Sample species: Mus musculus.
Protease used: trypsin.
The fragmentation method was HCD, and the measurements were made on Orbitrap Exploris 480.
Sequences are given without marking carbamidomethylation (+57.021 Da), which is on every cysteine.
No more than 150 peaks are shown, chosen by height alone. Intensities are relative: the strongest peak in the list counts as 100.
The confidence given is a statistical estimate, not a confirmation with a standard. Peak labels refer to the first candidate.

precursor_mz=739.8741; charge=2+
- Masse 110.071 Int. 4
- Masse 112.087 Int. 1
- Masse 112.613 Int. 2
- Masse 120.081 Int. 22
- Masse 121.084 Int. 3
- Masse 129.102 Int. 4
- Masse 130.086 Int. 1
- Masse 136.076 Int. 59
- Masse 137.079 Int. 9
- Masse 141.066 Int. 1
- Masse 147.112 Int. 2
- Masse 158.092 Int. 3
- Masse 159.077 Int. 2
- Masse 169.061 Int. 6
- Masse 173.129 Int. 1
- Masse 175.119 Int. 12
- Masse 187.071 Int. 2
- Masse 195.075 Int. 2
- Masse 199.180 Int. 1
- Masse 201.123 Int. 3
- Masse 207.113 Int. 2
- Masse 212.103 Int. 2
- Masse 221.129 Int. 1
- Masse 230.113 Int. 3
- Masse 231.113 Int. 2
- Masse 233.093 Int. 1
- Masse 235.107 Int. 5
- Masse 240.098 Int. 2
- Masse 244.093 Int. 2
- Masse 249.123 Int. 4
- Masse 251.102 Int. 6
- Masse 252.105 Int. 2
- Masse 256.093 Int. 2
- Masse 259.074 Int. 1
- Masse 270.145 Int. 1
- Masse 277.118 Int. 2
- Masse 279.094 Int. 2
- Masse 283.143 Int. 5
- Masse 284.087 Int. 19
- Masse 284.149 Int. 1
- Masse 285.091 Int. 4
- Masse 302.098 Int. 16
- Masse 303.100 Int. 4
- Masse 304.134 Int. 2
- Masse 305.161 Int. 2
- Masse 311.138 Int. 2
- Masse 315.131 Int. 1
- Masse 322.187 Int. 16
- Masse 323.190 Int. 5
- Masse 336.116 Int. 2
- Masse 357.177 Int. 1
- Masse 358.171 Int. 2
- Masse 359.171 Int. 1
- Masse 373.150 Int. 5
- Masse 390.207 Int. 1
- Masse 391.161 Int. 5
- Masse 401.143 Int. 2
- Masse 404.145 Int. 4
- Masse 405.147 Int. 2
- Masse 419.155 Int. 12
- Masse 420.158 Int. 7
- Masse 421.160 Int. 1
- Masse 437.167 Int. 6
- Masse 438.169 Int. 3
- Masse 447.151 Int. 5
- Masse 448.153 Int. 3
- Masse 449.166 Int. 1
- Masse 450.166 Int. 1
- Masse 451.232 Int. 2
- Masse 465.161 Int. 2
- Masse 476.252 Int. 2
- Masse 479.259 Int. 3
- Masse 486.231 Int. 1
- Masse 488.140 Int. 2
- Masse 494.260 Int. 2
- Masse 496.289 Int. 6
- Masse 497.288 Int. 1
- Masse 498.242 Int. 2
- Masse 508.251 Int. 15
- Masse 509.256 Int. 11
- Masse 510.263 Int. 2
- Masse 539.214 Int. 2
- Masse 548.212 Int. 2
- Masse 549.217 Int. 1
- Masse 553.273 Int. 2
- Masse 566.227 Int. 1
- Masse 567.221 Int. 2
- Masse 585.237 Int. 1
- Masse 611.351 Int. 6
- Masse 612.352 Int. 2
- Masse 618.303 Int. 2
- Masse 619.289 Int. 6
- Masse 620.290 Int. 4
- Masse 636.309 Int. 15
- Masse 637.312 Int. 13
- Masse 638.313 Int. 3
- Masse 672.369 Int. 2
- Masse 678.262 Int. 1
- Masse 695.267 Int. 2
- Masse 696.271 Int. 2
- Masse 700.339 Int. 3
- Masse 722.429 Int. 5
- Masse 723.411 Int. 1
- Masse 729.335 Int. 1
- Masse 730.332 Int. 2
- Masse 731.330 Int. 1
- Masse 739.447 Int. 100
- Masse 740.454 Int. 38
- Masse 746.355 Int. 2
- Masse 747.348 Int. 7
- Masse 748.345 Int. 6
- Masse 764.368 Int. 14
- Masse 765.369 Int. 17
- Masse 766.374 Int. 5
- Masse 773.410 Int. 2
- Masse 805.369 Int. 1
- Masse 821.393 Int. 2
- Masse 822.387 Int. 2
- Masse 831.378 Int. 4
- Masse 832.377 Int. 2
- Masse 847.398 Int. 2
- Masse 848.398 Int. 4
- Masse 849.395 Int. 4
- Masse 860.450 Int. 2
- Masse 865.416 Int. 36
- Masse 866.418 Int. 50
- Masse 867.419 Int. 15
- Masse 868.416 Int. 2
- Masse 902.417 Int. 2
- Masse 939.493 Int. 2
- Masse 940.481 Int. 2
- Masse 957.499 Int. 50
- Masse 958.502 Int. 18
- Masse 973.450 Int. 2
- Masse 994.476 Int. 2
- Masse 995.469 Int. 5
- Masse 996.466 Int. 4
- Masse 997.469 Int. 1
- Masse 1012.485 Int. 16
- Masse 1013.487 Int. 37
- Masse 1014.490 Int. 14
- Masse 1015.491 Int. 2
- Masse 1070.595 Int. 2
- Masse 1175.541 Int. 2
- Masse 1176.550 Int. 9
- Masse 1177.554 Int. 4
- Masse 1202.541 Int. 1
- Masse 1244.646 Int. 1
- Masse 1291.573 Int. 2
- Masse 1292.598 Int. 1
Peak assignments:
| m/z | ion |
|---|---|
| 175.119 | y1 |
| 672.369 | y6 |
| 773.410 | y7 |
| 860.450 | y8 |
| 957.499 | y9 |
| 479.259 | y9++ |
| 1070.595 | y10 |
| 1244.646 | y12 |
| 235.107 | b2 |
| 158.092 | y1-NH3 |
| 939.493 | y9-H2O |
| 940.481 | y9-NH3 |
| 304.134 | b3-H2O |
| 391.161 | b4-H2O |
| 207.113 | a2 |
| 112.087 | imm. R-NH3 |
| 120.081 | imm. F |
| 121.084 | imm. F isotope |
| 958.502 | y9 isotope |
Rank 1: FSSSIPSTGPETLR
Confidence: 0.99
Lower-ranked matches: none
Mods: none
Monoisotopic mass: 1477.7413 Da
Intensity explained: 15%
Backbone bonds with an ion: 7 of 13
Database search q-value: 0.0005
Residues the ladder does not order: F1-S2, G9-L13
Looks chimeric with: EGDYFTQQGEFR, charge 2, m/z 738.82; its peaks: b2 187.071, b3 302.098, y2 322.187, y3 451.232, b4 465.161, y4 508.251, y5 636.309, y6 764.368, y7 865.416, y8 1012.485